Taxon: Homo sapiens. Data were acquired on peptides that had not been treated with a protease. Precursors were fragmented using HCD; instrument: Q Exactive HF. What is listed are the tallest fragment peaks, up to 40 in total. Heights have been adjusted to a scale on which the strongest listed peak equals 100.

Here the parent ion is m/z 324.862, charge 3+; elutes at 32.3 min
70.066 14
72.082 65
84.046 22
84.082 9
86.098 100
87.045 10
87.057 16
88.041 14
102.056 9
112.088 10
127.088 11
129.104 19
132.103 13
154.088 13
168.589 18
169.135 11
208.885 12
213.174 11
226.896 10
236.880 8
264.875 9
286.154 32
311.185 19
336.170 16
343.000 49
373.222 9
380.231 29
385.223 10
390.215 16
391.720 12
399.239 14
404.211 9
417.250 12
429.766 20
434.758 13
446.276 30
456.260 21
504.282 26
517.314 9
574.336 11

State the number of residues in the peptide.
Residues: 9.

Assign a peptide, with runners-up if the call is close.
RELGAARSL
ID confidence: 99%
Competing matches: none close

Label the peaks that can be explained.
mz,ion
84.05,imm E-18
86.10,imm L/I
102.06,imm E
112.09,imm R-17
132.10,y1
286.15,b2
399.24,b3
446.28,y4
456.26,b4
517.31,y5
574.34,y6

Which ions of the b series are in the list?
b2, b3 and b4.

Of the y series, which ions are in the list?
y1, y4, y5 and y6.

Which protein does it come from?
WD40 repeat-containing protein SMU1 (SMU1, Q2TAY7), residues 88 to 96.

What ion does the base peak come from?
Peak m/z 86.098 -> imm L/I: the immonium ion of leucine or isoleucine.